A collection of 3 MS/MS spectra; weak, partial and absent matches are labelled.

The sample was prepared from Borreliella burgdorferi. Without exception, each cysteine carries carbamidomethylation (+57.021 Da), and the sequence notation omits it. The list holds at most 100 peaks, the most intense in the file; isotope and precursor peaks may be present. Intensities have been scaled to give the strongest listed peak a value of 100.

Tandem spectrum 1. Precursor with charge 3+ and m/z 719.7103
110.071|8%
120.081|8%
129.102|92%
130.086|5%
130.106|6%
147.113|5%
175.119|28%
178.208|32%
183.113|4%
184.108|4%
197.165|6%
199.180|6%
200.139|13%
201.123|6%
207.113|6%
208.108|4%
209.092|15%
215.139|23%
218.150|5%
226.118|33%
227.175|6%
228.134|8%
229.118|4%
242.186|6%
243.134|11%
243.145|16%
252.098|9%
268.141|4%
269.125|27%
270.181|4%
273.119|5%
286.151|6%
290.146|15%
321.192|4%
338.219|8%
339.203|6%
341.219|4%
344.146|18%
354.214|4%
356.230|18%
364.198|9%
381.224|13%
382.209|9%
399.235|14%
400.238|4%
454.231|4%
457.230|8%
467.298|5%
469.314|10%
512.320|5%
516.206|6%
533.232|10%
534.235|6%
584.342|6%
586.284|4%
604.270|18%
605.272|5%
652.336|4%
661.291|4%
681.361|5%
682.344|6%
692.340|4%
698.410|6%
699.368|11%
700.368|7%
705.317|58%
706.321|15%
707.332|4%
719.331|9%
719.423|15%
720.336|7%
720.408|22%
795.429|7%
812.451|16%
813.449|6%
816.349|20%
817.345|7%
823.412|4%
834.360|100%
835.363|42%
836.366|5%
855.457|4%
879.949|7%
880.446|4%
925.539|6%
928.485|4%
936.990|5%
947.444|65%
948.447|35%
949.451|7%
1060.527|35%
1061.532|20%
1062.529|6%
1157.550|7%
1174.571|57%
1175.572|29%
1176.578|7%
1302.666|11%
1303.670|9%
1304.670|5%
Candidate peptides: {"[Acetyl]-N[Deamidated]KLLDDLKNLIETANEDR": 0.99}
PTMs: acetylation on the N-terminus and deamidation on N1; Formula: C91H153N25O35; Mass error: +6.0 ppm; Bonds covered: 12 of 17
Fragment matches: 175.119 = y1 | 199.180 = internal-LL-CO | 200.139 = internal-NL-CO | 201.123 = internal-LD-CO | 215.139 = internal-IE-CO | 227.175 = internal-LL | 228.134 = internal-NL | 229.118 = internal-LD | 242.186 = internal-KL | 243.134 = internal-IE | 243.145 = internal-KN | 273.119 = y2-NH3 | 290.146 = y2 | 341.219 = internal-NLI | 344.146 = internal-LDD | 356.230 = internal-LKN | 457.230 = internal-LLDD | 469.314 = internal-LKNL | 516.206 = y4-NH3 | 533.232 = y4 | 534.235 = y4 isotope | 604.270 = y5 | 605.272 = y5 isotope | 699.368 = y12-H2O^2+ | 705.317 = y6 | 706.321 = y6 isotope | 707.332 = y6 2nd isotope | 816.349 = y7-H2O | 817.345 = y7-H2O isotope | 823.412 = y14^2+ | 834.360 = y7 | 835.363 = y7 isotope | 836.366 = y7 2nd isotope | 879.949 = y15^2+ | 880.446 = y15^2+ isotope | 947.444 = y8 | 948.447 = y8 isotope | 949.451 = y8 2nd isotope | 1060.527 = y9 | 1061.532 = y9 isotope | 1062.529 = y9 2nd isotope | 1157.550 = y10-NH3 | 1174.571 = y10 | 1175.572 = y10 isotope | 1176.578 = y10 2nd isotope | 1302.666 = y11 | 1303.670 = y11 isotope | 1304.670 = y11 2nd isotope

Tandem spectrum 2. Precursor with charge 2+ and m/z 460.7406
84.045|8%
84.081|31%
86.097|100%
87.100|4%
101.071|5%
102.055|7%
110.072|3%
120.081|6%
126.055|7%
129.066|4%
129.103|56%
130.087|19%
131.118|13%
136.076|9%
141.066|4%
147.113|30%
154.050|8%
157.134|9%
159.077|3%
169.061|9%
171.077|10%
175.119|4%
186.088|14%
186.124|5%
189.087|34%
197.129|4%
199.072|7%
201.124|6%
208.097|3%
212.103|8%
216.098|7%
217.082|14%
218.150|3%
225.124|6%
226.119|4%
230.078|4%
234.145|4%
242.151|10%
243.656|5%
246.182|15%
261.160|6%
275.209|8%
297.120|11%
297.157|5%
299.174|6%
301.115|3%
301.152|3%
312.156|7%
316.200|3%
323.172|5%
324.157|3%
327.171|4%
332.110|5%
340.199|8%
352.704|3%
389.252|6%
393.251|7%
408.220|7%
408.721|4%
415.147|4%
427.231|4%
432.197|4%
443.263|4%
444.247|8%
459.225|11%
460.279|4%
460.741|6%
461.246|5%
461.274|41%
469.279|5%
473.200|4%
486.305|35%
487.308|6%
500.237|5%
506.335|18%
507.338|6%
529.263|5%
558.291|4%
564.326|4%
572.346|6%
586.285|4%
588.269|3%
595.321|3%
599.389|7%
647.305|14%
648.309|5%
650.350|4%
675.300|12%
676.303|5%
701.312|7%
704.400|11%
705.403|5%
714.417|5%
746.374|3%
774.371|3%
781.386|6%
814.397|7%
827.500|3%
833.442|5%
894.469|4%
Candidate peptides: none found

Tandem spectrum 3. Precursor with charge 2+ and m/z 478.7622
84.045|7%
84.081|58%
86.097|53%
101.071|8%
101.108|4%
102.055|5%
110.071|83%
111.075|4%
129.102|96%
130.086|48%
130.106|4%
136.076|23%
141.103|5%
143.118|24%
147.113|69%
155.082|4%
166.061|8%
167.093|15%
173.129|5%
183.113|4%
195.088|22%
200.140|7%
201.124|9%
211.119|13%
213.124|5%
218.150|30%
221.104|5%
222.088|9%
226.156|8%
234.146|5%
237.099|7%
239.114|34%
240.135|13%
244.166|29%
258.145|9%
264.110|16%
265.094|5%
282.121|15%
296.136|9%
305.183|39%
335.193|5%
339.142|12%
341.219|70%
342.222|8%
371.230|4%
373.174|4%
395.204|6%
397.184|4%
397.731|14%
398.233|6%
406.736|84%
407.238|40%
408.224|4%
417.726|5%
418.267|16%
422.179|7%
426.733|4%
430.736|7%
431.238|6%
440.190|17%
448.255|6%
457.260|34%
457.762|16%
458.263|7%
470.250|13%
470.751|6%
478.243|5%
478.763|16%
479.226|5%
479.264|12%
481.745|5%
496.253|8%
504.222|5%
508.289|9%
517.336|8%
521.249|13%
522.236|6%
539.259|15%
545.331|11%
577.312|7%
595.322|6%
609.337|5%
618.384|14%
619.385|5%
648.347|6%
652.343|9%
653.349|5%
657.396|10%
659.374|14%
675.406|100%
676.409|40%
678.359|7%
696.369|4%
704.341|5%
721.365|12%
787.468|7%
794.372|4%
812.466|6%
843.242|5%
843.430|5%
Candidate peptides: {"[Acetyl]-THGTVLSAK via the M+1 peak": 0.90}
PTMs: acetylation on the N-terminus; Formula: C41H70N12O14; Bonds covered: 8 of 8
Fragment matches: 84.081 = Imm-K-NH3 | 86.097 = Imm-L/I | 101.108 = Imm-K | 110.071 = Imm-H | 111.075 = Imm-H isotope | 129.102 = y1-H2O | 130.086 = y1-NH3 | 130.106 = y1-H2O isotope | 147.113 = y1 | 200.140 = y2-H2O | 201.124 = y2-NH3 | 218.150 = y2 | 240.135 = internal-GTV-H2O | 258.145 = internal-GTV | 296.136 = internal-HGT | 305.183 = y3 | 371.230 = internal-GTVL | 395.204 = internal-HGTV | 397.731 = y8-H2O^2+ | 398.233 = y8-H2O^2+ isotope | 406.736 = y8^2+ | 407.238 = y8^2+ isotope | 418.267 = y4 | 517.336 = y5 | 618.384 = y6 | 619.385 = y6 isotope | 657.396 = y7-H2O | 675.406 = y7 | 676.409 = y7 isotope | 812.466 = y8